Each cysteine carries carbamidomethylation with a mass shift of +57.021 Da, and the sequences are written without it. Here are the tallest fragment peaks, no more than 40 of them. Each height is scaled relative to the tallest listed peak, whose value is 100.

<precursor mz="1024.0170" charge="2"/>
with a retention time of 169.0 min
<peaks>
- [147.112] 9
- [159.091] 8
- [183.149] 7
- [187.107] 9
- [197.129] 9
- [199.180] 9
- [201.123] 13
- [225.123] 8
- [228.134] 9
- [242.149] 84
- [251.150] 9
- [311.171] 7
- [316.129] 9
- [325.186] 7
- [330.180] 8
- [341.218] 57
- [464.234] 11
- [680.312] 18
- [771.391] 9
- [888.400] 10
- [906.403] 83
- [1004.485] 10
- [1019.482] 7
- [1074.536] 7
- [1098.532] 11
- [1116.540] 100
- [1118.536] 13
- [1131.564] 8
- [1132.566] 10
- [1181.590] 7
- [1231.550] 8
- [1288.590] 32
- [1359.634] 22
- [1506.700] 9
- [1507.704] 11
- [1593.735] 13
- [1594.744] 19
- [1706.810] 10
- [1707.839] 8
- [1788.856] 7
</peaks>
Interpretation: LQVLSFAGDPLPESESTEK
Reliability: 99%
Mods: none
Molecular formula: C90H143N21O33
Precursor error: +1.8 ppm
Intensity explained: 77%
Cleavages seen: 12 of 18
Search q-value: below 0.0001
Protein match: Amine oxidase (aoc2, A0A8M1N4I9)
Protein's organism: Danio rerio
Observed mass: 2046.019 Da
Order not fixed by the main ion series: L1-Q2, G8-D9, P12-E13, S14-E15, S16-E18
Fragment ions: [(147.112, "y1"), (464.234, "y4"), (680.312, "y6"), (906.403, "y8"), (1019.482, "y9"), (1116.540, "y10"), (1288.590, "y12"), (1359.634, "y13"), (1506.700, "y14"), (1593.735, "y15"), (1706.810, "y16"), (242.149, "b2"), (341.218, "b3"), (888.400, "y8-H2O"), (1098.532, "y10-H2O"), (1788.856, "y17-NH3"), (225.123, "b2-NH3"), (201.123, "internal LS"), (228.134, "internal QV"), (1507.704, "y14 isotope"), (1594.744, "y15 isotope")]

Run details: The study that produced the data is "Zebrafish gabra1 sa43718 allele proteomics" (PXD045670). Taxonomy: Danio rerio. Experimental condition: material: whole brain homogenate. Enzymatic digestion was performed using trypsin. Data acquired on Q Exactive.